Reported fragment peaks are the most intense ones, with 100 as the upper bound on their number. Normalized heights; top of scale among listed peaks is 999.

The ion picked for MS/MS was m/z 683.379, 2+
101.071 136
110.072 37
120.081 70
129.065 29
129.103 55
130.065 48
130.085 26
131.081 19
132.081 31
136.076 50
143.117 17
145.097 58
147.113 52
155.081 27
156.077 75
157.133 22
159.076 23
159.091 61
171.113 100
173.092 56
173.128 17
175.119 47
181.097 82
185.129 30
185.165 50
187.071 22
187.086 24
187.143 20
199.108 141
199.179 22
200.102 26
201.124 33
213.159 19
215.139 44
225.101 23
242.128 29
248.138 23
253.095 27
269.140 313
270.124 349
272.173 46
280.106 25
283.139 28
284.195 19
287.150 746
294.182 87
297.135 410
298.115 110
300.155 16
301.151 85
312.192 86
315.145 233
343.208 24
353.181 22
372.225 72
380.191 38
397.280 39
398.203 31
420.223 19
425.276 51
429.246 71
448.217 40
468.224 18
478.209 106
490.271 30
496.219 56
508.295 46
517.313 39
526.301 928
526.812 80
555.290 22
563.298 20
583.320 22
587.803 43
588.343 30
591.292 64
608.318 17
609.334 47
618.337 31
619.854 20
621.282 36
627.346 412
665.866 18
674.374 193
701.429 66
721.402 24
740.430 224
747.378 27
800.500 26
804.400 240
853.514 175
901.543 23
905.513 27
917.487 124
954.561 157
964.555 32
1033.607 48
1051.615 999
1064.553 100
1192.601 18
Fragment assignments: 147.113 = y1 | 372.225 = y4 | 429.246 = y5 | 526.301 = y6 | 627.346 = y7 | 740.430 = y8 | 853.514 = y9 | 954.561 = y10 | 1051.615 = y11 | 315.145 = b2 | 129.103 = y1-18 | 130.085 = y1-17 | 201.124 = y2-17 | 609.334 = y7-18 | 1033.607 = y11-18 | 297.135 = b2-18 | 496.219 = b4-17 | 608.318 = b5-18 | 721.402 = b6-18 | 101.071 = a1 | 287.150 = a2 | 674.374 = p-18^2+ | 129.065 = int GA | 155.081 = int PG | 171.113 = int PT-28 | 181.097 = int PT-18 | 187.143 = int TL-28 | 199.108 = int PT | 215.139 = int TL | 283.139 = int GPGA | 294.182 = int PTL-18 | 312.192 = int PTL | 353.181 = int TPGP | 380.191 = int PGPGA | 425.276 = int PTLI | 159.091 = imm. W
Peptide call: QWPTLITPGPGAK (99%)
PTMs: none
Share of listed intensity explained: 64%
Cleavages seen: 9 of 12
Likely also present: TAQFIGEQFAPR, 2+, precursor 682.85. Ions: 173.092 = b2 | 175.119 = y1 | 272.173 = y2 | 301.151 = b3 | 343.208 = y3 | 448.217 = b4 | 618.337 = y5 | 747.378 = y6 | 804.400 = y7 | 917.487 = y8 | 1064.553 = y9

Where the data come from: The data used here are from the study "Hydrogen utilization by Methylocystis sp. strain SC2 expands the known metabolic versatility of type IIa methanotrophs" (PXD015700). The sample material stems from Methylocystis hydrogenophila. Conditions of this sample: strain: SC2; material: cells. Proteolysis was carried out with trypsin. Which instrument? Q Exactive.